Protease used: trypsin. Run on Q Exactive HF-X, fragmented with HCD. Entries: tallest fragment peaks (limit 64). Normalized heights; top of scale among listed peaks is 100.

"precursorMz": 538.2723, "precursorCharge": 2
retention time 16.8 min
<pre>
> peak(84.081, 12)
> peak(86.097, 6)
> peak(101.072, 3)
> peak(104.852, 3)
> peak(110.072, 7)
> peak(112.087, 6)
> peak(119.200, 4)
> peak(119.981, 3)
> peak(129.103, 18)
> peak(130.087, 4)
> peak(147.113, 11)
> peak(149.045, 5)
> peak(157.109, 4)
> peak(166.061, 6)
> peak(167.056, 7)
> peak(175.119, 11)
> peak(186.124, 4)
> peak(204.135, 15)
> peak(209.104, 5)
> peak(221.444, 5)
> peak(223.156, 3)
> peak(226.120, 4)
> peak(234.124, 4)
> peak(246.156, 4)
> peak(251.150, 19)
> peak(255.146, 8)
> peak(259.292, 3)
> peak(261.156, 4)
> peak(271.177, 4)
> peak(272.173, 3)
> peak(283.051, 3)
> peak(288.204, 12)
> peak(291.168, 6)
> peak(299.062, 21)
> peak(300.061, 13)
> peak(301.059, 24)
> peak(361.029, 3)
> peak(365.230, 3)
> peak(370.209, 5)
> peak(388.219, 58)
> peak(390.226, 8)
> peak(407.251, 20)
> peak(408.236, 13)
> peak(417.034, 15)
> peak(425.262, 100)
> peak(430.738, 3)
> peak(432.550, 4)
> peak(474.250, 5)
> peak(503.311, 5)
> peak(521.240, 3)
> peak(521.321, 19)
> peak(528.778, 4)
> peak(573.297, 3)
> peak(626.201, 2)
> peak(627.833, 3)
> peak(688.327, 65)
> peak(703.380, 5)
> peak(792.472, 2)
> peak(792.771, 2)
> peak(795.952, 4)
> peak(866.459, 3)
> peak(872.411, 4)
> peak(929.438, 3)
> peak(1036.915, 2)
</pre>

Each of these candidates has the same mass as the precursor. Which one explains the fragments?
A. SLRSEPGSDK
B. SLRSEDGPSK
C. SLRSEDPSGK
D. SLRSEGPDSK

Option C. Ion matches (b and y): 3 for A, 5 for B, 8 for C and 3 for D.

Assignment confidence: very strong, 99%
Peak assignments: y1+ (147.113); y2+ (204.135); y3+ (291.168); y4+ (388.219); b5+ (573.297); b6+ (688.327); b8+ (872.411); b9+ (929.438); y1-H2O+ (129.103); y1-NH3+ (130.087); y2-H2O+ (186.124); y4-H2O+ (370.209); immonium K-NH3 (84.081); immonium L/I (86.097); immonium R-NH3 (112.087)